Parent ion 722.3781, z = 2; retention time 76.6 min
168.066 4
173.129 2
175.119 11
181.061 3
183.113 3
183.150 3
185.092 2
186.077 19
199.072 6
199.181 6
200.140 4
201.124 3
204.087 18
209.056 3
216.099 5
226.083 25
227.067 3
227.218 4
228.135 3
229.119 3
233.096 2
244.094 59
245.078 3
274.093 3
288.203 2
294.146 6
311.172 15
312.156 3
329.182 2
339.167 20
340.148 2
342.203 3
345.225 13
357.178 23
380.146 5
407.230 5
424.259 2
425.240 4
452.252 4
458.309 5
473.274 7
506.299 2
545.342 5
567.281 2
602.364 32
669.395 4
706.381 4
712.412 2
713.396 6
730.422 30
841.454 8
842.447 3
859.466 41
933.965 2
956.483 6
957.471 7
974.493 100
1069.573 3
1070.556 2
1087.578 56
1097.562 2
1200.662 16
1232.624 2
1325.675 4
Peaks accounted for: 175.119 [y1 +R] | 288.203 [y2 +L] | 345.225 [y3 +G] | 458.309 [y4 +I] | 545.342 [y5 +S] | 602.364 [y6 +G] | 730.422 [y7 +Q] | 859.466 [y8 +E] | 974.493 [y9 +D] | 1087.578 [y10 +L] | 1200.662 [y11 +L] | 244.094 [b2 +EN] | 357.178 [b3 +L] | 712.412 [y7-H2O] | 713.396 [y7-NH3] | 841.454 [y8-H2O] | 842.447 [y8-NH3] | 956.483 [y9-H2O] | 957.471 [y9-NH3] | 1069.573 [y10-H2O] | 1070.556 [y10-NH3] | 226.083 [b2-H2O] | 227.067 [b2-NH3] | 339.167 [b3-H2O] | 340.148 [b3-NH3] | 452.252 [b4-H2O] | 567.281 [b5-H2O] | 216.099 [a2] | 329.182 [a3] | 173.129 [SI-CO internal] | 183.113 [SI-H2O internal] | 200.140 [NL-CO internal] | 201.124 [SI internal] | 228.135 [NL internal] | 229.119 [LD internal] | 245.078 [DE internal] | 342.203 [LLD internal]
Candidates:
#1 ENLLDEQGSIGLR (confidence 0.99)
Mods: none | Chemical formula: C60H102N18O23 | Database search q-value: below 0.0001 | Measured neutral mass: 1442.742 Da

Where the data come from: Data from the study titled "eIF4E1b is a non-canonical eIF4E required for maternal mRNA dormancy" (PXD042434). Species: Danio rerio. The proteins underwent trypsin digestion. Fragmentation: HCD.